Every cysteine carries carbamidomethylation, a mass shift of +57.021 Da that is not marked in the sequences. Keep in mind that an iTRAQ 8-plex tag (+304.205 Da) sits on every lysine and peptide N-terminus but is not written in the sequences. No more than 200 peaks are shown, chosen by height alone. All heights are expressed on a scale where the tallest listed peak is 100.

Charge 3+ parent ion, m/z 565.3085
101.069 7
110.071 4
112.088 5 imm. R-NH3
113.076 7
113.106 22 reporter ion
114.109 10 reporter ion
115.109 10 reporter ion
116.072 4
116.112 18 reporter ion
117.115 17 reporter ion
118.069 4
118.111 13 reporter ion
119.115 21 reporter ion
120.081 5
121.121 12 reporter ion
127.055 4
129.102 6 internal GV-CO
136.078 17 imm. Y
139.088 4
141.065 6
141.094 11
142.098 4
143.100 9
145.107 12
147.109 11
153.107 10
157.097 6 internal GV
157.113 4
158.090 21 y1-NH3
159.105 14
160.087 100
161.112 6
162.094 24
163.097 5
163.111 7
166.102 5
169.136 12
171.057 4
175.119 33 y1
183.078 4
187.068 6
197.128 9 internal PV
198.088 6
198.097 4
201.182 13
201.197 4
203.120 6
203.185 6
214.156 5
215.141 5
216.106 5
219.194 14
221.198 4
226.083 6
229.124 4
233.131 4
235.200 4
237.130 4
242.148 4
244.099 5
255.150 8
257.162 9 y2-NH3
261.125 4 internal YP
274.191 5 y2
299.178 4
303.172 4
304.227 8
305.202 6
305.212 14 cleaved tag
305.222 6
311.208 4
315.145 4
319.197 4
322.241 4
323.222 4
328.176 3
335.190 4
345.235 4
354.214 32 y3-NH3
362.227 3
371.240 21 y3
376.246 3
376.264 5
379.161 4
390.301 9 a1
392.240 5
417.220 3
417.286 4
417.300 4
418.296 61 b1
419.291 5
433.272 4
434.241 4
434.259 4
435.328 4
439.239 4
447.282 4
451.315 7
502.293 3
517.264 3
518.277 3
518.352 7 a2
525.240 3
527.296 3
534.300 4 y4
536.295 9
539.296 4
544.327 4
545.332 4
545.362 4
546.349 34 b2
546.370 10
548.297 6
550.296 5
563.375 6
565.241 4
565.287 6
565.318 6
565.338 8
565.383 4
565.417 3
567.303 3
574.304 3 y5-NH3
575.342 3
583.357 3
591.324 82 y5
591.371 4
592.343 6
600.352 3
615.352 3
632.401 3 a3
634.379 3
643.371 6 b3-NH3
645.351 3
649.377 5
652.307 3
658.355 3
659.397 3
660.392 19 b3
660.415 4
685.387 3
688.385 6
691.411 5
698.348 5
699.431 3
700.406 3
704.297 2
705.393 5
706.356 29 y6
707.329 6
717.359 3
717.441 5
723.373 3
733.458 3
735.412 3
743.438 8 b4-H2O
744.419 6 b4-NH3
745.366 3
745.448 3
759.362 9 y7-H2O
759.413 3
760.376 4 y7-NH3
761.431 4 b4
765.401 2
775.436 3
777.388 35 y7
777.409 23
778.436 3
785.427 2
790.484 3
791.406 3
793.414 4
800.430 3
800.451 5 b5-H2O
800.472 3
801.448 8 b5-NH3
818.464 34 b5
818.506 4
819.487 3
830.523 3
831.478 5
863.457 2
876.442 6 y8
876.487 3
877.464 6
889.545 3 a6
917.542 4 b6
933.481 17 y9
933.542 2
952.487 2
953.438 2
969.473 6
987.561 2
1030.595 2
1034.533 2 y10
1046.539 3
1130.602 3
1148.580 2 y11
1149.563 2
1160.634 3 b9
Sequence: LQNTGVADGYPVR
Confidence: 99%
PTMs: only the fixed ones
Elemental formula: C67[13C]7H120N21[15N]O23
Matched intensity: 46%
Cleavages seen: 12 of 12
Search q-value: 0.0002

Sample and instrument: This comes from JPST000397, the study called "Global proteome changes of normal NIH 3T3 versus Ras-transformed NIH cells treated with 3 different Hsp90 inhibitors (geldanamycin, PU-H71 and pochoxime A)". Sample origin: Mus musculus. Recorded for this sample: material: cultured fibroblast cells; time: 24 h treatment; medium: DMEM with 10% fetal bovine serum; mixed in run: normal NIH-3T3 and Ras-transformed NIH-3T3 cells treated with vehicle (DMSO), geldanamycin, PU-H71 or pochoxime A. Peptides were produced with trypsin as the protease. The instrument in this experiment was TripleTOF 5600.